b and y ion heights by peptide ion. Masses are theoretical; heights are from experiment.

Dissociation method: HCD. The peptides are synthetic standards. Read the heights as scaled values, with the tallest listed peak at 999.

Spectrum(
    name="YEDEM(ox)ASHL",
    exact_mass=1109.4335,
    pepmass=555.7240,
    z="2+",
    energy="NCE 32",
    msms=[
    (132.102,10,"y1"),
    (269.161,529,"y2"),
    (293.113,460,"b2"),
    (352.158,20,"y6²⁺"),
    (356.193,260,"y3"),
    (408.140,130,"b3"),
    (427.230,200,"y4"),
    (537.183,20,"b4"),
    (574.265,180,"y5"),
    (703.308,180,"y6"),
    (818.335,999,"y7"),
    (947.378,400,"y8")
]
)

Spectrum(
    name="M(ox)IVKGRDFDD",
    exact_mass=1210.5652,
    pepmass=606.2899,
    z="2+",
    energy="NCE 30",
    msms=[
    (134.045,110,"y1"),
    (249.072,110,"y2"),
    (261.127,539,"b2"),
    (360.195,460,"b3"),
    (408.723,220,"b7²⁺"),
    (426.696,190,"y7²⁺"),
    (476.230,490,"y8²⁺"),
    (482.258,100,"b8²⁺"),
    (532.772,60,"y9²⁺"),
    (539.771,699,"b9²⁺"),
    (667.268,60,"y5"),
    (724.290,899,"y6"),
    (852.385,919,"y7"),
    (951.453,999,"y8"),
    (1064.537,80,"y9")
]
)

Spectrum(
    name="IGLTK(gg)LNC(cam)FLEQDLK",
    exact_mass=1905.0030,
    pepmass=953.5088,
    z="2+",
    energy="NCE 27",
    msms=[
    (147.113,200,"y1"),
    (260.197,350,"y2"),
    (375.224,150,"y3"),
    (385.245,70,"b4"),
    (503.282,230,"y4"),
    (627.382,410,"b5"),
    (632.325,300,"y5"),
    (740.466,480,"b6"),
    (745.409,200,"y6"),
    (761.390,270,"y11²⁺"),
    (811.914,490,"y12²⁺"),
    (823.914,130,"b13²⁺"),
    (854.509,200,"b7"),
    (868.456,380,"y13²⁺"),
    (892.477,310,"y7"),
    (896.967,629,"y14²⁺"),
    (1014.540,140,"b8"),
    (1052.508,340,"y8"),
    (1166.551,999,"y9"),
    (1274.693,150,"b10"),
    (1279.635,929,"y10"),
    (1403.735,200,"b11"),
    (1521.773,150,"y11")
]
)

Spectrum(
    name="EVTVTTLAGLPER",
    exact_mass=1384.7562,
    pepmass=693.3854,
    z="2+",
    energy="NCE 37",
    msms=[
    (175.119,240,"y1"),
    (229.118,190,"b2"),
    (330.166,160,"b3"),
    (401.214,360,"y3"),
    (514.298,60,"y4"),
    (571.320,529,"y5"),
    (642.357,669,"y6"),
    (755.441,390,"y7"),
    (856.489,470,"y8"),
    (957.536,999,"y9"),
    (1056.605,280,"y10"),
    (1157.652,340,"y11")
]
)

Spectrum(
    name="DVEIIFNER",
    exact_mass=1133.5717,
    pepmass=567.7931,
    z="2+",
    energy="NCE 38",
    msms=[
    (175.119,280,"y1"),
    (215.103,769,"b2"),
    (304.162,70,"y2"),
    (344.145,549,"b3"),
    (418.204,210,"y3"),
    (457.229,50,"b4"),
    (565.273,799,"y4"),
    (678.357,999,"y5"),
    (791.441,490,"y6"),
    (920.484,509,"y7")
]
)